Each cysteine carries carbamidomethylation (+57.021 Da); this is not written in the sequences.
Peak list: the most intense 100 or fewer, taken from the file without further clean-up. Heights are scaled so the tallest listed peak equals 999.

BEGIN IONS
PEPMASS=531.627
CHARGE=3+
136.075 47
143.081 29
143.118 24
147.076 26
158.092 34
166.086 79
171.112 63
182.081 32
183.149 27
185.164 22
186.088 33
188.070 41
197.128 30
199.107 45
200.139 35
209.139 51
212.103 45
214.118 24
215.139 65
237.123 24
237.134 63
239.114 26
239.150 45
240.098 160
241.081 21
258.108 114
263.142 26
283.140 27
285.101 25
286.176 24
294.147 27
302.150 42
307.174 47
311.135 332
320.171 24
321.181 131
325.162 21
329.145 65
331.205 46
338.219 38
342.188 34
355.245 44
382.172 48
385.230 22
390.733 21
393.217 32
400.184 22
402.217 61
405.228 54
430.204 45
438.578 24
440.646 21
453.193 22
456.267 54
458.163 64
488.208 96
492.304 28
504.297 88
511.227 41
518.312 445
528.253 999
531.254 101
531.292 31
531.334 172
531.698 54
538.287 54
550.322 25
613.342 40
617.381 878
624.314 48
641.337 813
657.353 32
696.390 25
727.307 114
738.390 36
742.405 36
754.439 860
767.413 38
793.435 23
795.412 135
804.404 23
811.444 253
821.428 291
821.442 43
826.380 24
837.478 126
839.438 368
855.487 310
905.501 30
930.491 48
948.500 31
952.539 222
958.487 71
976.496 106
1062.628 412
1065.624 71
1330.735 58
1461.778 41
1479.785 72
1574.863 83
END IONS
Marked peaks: y2 at 263.142 | y4 at 518.312 | y5 at 617.381 | y6 at 754.439 | y7 at 855.487 | y8 at 952.539 | y9 at 1065.624 | b2 at 186.088 | b3 at 342.188 | b5 at 528.253 | b6 at 641.337 | b7 at 738.390 | b8 at 839.438 | b9 at 976.496 | b10++ at 538.287 | b12 at 1330.735 | b13 at 1461.778 | y3-NH3 at 402.217 | y7-H2O at 837.478 | b3-NH3 at 325.162 | b5-NH3 at 511.227 | b6-NH3 at 624.314 | b8-H2O at 821.428 | b9-H2O at 958.487 | b12-NH3++ at 657.353 | a2 at 158.092 | a6 at 613.342 | a8 at 811.444 | a9 at 948.500 | int. PT-CO at 171.112 | int. PT at 199.107 | int. HV-CO at 209.139 | int. HV at 237.134 | int. TH at 239.114 | int. VVR at 355.245 | int. HVVR at 492.304
Interpretation: NARADLPTHVVRML
Confidence: high, 99%
Mods: none
Theoretical neutral mass: 1591.8617 Da
Bond coverage: 10 of 13
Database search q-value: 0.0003
Source protein: Probable citrate synthase, mitochondrial (cts-1, P34575)
Protein's organism: Caenorhabditis elegans
Observed mass: 1591.859 Da
Stretches of unproven order: N1-A2, A4-D5, V11-R12

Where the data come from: The sample was sourced from Caenorhabditis elegans. Recorded for this sample: strain: syp-4::ha(ie29); gfp::cosa-1(meIs8); genotype: HA-tagged SYP-4, GFP-tagged COSA-1; material: meiotic nuclei from germline; time: young adult (48 hours after L1); medium: peptone-enriched nematode growth medium with E. coli OP50; treatment: bait: anti-HA antibody (SYP-4::HA); extract: anti-HA immunoprecipitation, in-gel digestion. Peptides were generated by digestion with chymotrypsin.